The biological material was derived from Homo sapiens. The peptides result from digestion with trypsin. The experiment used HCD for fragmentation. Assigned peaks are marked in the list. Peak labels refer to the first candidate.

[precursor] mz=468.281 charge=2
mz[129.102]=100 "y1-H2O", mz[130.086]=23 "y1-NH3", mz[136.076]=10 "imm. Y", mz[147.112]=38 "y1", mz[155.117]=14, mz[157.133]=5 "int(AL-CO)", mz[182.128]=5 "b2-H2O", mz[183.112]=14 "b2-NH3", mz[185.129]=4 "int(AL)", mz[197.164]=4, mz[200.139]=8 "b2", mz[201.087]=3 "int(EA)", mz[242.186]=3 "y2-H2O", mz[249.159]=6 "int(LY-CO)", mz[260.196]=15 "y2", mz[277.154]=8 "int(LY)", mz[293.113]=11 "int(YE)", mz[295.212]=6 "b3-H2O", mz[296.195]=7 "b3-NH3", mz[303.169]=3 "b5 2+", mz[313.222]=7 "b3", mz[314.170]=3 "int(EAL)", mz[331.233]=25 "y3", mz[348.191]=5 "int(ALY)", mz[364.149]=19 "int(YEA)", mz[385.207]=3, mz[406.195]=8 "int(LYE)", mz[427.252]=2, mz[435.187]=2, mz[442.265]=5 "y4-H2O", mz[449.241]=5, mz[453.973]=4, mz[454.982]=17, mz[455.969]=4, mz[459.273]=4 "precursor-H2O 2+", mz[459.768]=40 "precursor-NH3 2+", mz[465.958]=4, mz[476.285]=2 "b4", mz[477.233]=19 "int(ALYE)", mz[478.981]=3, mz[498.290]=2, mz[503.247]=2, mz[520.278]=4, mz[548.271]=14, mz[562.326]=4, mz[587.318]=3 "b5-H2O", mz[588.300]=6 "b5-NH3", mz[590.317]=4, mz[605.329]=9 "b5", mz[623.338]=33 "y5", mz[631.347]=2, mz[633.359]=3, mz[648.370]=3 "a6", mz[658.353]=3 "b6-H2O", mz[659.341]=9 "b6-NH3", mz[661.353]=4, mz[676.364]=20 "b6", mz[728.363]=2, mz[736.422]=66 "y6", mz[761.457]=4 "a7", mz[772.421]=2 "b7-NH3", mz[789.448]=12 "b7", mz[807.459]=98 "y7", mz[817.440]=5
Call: KALYEALK (secure)
PTMs: none
Molecular formula: C44H74N10O12
Source protein: Geminin (GMNN, O75496)
Protein positions: 108-115
Taxon: Homo sapiens